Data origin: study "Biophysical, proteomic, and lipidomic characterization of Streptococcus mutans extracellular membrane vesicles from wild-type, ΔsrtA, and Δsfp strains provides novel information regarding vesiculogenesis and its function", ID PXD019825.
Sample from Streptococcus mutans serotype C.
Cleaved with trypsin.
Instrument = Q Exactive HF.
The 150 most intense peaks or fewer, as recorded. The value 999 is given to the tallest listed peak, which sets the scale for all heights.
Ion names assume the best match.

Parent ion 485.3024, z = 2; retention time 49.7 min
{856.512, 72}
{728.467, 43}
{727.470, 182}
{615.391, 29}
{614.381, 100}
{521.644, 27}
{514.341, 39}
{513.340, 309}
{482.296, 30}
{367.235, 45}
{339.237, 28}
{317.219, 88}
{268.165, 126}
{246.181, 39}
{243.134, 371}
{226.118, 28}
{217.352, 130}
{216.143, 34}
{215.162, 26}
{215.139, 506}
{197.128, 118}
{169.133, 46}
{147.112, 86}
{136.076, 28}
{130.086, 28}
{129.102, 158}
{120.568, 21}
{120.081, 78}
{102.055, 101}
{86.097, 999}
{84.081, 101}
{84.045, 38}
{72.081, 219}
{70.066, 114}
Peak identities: y1 (147.112), y2 (246.181), y3 (317.219), y5 (513.340), y6 (614.381), y7 (727.470), y8 (856.512), b2 (243.134), y1-18 (129.102), y1-17 (130.086), a2 (215.139), int(PV-28) (169.133), int(PV) (197.128), int(PVA) (268.165), int(PVAV) (367.235), imm. P (70.066), imm. V (72.081), imm. E-18 (84.045), imm. K-17 (84.081), imm. L/I (86.097), imm. E (102.055), a2 iso1 (216.143), y5 iso1 (514.341), y7 iso1 (728.467)
Best hit: LELTPVAVK
Assignment confidence: 0.99
Modifications: none | Elemental formula: C45H80N10O13 | Calculated mass: 968.5906 Da | Precursor error: -0.4 ppm | Matched intensity: 90% | Backbone bonds with an ion: 7 of 8 | Precursor neutral mass: 968.590 Da